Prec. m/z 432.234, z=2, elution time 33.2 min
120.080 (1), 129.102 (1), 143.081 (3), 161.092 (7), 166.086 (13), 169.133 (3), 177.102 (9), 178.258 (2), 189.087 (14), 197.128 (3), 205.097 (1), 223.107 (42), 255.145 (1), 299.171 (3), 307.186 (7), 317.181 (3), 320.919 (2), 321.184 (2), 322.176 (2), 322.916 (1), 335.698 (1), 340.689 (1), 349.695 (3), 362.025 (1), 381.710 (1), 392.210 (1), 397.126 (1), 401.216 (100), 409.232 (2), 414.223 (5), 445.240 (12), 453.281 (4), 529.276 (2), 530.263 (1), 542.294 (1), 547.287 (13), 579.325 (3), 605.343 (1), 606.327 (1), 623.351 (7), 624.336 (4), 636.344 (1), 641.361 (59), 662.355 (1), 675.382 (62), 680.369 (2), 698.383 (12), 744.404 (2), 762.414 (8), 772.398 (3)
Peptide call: TSKQPVGF - 99%
Molecular formula: C39H62N10O12; Intensity explained: 88%; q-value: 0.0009; Precursor neutral mass: 862.453 Da
Labelled peaks:
120.080 1 immonium F
129.102 1 ?
143.081 3 ?
161.092 7 a2
166.086 13 y1
169.133 3 int PV-28
177.102 9 ?
178.258 2 ?
189.087 14 b2
197.128 3 int PV
205.097 1 y2-18
223.107 42 y2
255.145 1 ?
299.171 3 b3-18
307.186 7 ?
317.181 3 b3
320.919 2 ?
321.184 2 b6(2+)
322.176 2 y3
322.916 1 ?
335.698 1 ?
340.689 1 b7-18(2+)
349.695 3 b7(2+)
362.025 1 ?
381.710 1 y7(2+)
392.210 1 ?
397.126 1 ?
401.216 100 y4-18
409.232 2 ?
414.223 5 ?
445.240 12 b4
453.281 4 int KQPV
529.276 2 ?
530.263 1 y5-17
542.294 1 b5
547.287 13 y5
579.325 3 ?
605.343 1 ?
606.327 1 ?
623.351 7 b6-18
624.336 4 b6-17
636.344 1 ?
641.361 59 b6
662.355 1 ?
675.382 62 y6
680.369 2 b7-18
698.383 12 b7
744.404 2 y7-18
762.414 8 y7
772.398 3 ?

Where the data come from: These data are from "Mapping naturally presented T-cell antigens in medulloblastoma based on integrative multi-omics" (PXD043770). Biological source: Homo sapiens. Sample conditions: material: brain tumor tissue; clinical group: medulloblastoma; extract: HLA class I immunoprecipitation (W6/32). Protease treatment was omitted before the peptides were measured. The mass spectrometer used was Orbitrap Fusion Lumos, with CID as the fragmentation method.